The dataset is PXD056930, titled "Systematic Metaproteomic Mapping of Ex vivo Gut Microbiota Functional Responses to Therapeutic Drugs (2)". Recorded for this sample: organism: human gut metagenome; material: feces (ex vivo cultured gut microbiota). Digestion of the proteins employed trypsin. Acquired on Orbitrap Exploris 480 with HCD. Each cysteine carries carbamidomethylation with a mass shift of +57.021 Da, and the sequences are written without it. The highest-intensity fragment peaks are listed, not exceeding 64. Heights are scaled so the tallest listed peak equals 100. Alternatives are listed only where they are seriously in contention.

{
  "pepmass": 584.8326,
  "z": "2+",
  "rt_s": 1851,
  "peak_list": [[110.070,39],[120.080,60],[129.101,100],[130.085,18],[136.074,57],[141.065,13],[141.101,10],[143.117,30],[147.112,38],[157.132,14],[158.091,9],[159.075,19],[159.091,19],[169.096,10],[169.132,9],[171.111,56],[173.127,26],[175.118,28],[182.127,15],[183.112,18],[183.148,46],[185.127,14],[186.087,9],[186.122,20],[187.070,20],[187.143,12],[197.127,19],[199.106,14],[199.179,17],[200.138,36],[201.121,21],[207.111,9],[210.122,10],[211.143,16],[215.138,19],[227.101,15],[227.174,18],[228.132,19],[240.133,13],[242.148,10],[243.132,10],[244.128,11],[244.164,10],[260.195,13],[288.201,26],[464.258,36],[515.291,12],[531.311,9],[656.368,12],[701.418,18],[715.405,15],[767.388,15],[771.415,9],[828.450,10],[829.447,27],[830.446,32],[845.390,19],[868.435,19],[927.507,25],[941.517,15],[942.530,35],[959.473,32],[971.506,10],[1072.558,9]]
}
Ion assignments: 147.11 (y1), 531.31 (y5), 701.42 (y7), 927.51 (y9), 464.26 (y9++), 171.11 (b2), 242.15 (b3), 129.10 (y1-H2O), 130.09 (y1-NH3), 143.12 (a2)
Possible sequences:
1) VAAPEGIAALEK [secure, 98%]
Molecular formula: C52H89N13O17 | Calculated mass: 1167.6499 Da | Precursor error: +0.6 ppm | Bonds covered: 5 of 11 | Observed mass: 1167.651 Da | Stretches of unproven order: V1-A2, P4-E5, G6-I7, A8-E11